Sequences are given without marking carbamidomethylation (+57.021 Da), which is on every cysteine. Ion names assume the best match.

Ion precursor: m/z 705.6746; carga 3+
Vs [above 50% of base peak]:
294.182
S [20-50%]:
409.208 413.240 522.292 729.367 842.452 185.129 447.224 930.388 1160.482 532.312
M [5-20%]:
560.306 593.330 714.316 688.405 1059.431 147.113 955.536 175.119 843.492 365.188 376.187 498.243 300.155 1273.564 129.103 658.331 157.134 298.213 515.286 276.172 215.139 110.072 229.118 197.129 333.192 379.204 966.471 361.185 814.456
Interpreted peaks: [(175.119, "y1"), (361.185, "y3"), (498.243, "y4"), (714.316, "y6"), (930.388, "y8"), (1059.431, "y9"), (1160.482, "y10"), (1273.564, "y11"), (658.331, "b5"), (729.367, "b6"), (365.188, "b6++"), (842.452, "b7"), (955.536, "b8"), (814.456, "a7"), (298.213, "int ALL"), (110.072, "imm H")]
Call: RPEFQALLTESESEHGER
ID confidence: 99%
Chemical formula: C89H139N27O33; Theoretical neutral mass: 2114.0029 Da; Mass error: -0.4 ppm; Bond coverage: 10 of 17; Species: Bos taurus; Observed mass: 2114.002 Da; Order taken from the database: R1-Q5, S11-E12, S13-E14, G16-E17

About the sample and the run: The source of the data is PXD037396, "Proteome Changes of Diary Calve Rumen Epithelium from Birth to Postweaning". The material is from Bos taurus. Experimental condition: strain: Holstein; material: rumen epithelium. The protease here was trypsin. The spectra come from Q Exactive HF, and fragmentation was by HCD.